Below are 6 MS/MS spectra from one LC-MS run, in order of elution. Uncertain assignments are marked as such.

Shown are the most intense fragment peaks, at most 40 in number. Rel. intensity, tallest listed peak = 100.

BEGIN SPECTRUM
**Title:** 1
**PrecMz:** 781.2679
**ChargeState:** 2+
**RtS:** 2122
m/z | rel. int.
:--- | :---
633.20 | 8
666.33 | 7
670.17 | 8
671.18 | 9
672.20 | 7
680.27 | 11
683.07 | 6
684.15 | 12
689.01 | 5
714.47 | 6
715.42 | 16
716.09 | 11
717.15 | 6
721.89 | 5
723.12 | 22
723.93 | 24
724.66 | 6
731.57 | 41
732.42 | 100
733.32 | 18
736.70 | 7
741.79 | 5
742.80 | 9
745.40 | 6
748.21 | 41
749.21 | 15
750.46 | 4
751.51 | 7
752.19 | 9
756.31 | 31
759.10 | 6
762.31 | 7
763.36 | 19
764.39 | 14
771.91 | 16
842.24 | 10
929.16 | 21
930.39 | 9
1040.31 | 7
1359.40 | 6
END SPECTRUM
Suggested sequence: AMGDEESGDSDGS[Phospho]PK
How sure: medium, 65%
Also possible: AMGDEESGDS[Phospho]DGSPK - very low, 20%
Peak labels (first sequence): {"633.20": "b(6)", "670.17": "y(6)", "680.27": "y(13)++", "732.42": "p-H3PO4++", "736.70": "y(14)-H2O++", "759.10": "b(8)-H2O", "842.24": "y(8)", "929.16": "y(9)", "1040.31": "y(10)-H2O", "1359.40": "y(13)"}

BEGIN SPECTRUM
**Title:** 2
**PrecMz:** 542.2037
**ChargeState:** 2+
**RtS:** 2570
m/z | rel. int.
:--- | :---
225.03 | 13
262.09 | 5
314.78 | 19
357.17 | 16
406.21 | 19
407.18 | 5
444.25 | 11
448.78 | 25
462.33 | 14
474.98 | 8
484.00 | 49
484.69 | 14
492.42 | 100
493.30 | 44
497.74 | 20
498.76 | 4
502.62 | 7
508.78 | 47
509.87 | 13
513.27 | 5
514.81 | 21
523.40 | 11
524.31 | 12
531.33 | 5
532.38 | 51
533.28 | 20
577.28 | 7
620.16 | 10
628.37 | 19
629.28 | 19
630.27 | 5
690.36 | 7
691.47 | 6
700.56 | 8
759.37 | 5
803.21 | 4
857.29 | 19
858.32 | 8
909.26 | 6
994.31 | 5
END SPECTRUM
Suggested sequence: SSS[Phospho]IS[Phospho]SIDK
How sure: medium, 80%
Also possible: SSS[Phospho]ISS[Phospho]IDK - very low, 10%; SS[Phospho]SIS[Phospho]SIDK - very low, 5%
Peak labels (first sequence): {"262.09": "y(2)", "357.17": "b(4)-H3PO4 or y(3)-H2O", "406.21": "y(7)-H3PO4++", "444.25": "y(4)-H2O", "462.33": "y(4)", "524.31": "b(5)-H3PO4", "531.33": "y(5)-H3PO4", "629.28": "y(5)", "630.27": "y(5) isotope"}

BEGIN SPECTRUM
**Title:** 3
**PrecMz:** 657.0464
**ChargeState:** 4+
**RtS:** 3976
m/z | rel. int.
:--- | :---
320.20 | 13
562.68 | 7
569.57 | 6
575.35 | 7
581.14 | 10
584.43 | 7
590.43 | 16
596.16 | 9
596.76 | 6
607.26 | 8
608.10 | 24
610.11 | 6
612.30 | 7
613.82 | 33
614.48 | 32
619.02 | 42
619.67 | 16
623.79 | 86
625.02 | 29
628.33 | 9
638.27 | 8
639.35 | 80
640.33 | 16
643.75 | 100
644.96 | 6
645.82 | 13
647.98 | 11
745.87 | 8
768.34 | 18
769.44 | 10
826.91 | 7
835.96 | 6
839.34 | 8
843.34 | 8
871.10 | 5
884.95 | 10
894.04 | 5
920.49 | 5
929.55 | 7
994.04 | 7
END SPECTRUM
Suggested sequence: ETAAAHQASSS[Phospho]PPIDAATAEPYGFR
How sure: low, 55%
Also possible: ETAAAHQASS[Phospho]SPPIDAATAEPYGFR - very low, 15%; ETAAAHQAS[Phospho]SSPPIDAATAEPYGFR - very low, 15%
Peak labels (first sequence): {"320.20": "y(5)++", "581.14": "b(6)", "639.35": "y(5)", "640.33": "y(5) isotope", "768.34": "y(6)", "769.44": "y(6) isotope", "839.34": "y(7)", "843.34": "b(17)++", "884.95": "b(18)-H2O++", "894.04": "b(18)++", "920.49": "b(19)-H2O++", "929.55": "b(19)++"}

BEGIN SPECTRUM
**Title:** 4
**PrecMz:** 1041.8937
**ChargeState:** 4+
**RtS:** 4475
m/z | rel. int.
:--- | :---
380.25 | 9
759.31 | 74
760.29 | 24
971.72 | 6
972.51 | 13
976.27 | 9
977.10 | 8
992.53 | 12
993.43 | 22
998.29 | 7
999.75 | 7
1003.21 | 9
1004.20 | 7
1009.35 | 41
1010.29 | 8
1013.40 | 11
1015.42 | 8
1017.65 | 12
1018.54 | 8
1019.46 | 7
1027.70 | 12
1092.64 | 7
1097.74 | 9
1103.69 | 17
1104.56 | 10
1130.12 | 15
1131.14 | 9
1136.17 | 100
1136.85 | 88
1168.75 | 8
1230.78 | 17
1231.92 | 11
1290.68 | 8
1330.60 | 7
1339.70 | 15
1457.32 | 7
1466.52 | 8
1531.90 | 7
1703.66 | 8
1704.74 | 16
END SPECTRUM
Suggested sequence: no reliable match

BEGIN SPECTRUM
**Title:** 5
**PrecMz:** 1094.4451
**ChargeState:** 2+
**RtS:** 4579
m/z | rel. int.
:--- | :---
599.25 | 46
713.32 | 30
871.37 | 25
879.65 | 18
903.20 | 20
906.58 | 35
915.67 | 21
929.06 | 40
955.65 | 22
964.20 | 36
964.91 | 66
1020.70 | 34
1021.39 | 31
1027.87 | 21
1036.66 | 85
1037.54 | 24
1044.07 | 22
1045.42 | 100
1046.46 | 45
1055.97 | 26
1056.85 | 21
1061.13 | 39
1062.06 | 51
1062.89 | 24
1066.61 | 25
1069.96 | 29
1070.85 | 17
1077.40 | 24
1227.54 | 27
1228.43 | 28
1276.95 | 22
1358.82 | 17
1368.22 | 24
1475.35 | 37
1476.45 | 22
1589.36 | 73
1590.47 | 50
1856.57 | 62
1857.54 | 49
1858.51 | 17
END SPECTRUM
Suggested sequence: EAAGGNDSSGAT[Phospho]S[Phospho]PINPAVALE
How sure: very low, 25%
Also possible: EAAGGNDS[Phospho]SGATS[Phospho]PINPAVALE - very low, 15%; EAAGGNDSS[Phospho]GATS[Phospho]PINPAVALE - very low, 10%
Peak labels (first sequence): {"599.25": "y(6)", "713.32": "y(7)", "1045.42": "p-H3PO4++", "1475.35": "b(15)", "1476.45": "b(15) isotope", "1589.36": "b(16)", "1590.47": "b(16) isotope", "1856.57": "b(19)", "1857.54": "b(19) isotope"}

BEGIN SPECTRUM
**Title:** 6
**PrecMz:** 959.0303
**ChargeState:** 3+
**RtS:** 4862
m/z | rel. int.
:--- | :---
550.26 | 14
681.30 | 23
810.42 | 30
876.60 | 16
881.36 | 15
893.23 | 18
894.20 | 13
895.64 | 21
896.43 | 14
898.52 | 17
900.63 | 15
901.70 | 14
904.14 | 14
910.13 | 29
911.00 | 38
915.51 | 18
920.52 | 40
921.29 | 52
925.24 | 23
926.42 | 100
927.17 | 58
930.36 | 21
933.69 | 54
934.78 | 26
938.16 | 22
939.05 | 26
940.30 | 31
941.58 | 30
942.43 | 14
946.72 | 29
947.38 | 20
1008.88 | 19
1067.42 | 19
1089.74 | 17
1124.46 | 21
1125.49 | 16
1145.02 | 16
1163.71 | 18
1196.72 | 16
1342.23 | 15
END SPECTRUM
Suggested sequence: VQEAQDS[Phospho]DSDTEGGAT[Phospho]GGEAEMDFLR
How sure: very low, 20%
Also possible: VQEAQDS[Phospho]DS[Phospho]DTEGGATGGEAEMDFLR - very low, 20%; VQEAQDS[Phospho]DSDT[Phospho]EGGATGGEAEMDFLR - very low, 15%; VQEAQDSDS[Phospho]DTEGGAT[Phospho]GGEAEMDFLR - very low, 15%
Peak labels (first sequence): {"550.26": "y(4)", "681.30": "y(5)", "810.42": "y(6) or y(15)++", "876.60": "b(16)++", "881.36": "y(7)", "926.42": "p-H3PO4+++", "933.69": "b(18)++", "1067.42": "y(9)", "1124.46": "y(10)", "1125.49": "y(10) isotope", "1163.71": "b(22)++", "1342.23": "b(25)-H2O++"}

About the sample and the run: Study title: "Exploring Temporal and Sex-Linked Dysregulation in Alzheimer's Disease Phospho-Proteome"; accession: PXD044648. Taxonomy: Mus musculus. Global hippocampal phosphoproteome profiling of the 5XFAD familial Alzheimer's disease mouse model versus wild-type mice across three ages (three, six and nine months) with equal numbers of males and females. These runs belong to the nine-month time point. Hippocampus lysed in 2% SDS with protease/phosphatase inhibitors, FASP digestion with LysC/trypsin, C18 desalting, TiO2 phosphopeptide enrichment; 300 ng injected, randomized; NanoAcquity UPLC with Orbitrap Elite LC-MS/MS. The sample: material: hippocampus; time: 9 months of age; extract: TiO2-enriched phosphopeptides. Protein cleavage by trypsin. Acquisition: CID on LTQ Orbitrap Elite. Fragment masses are of low resolution, good to about 0.5 m/z.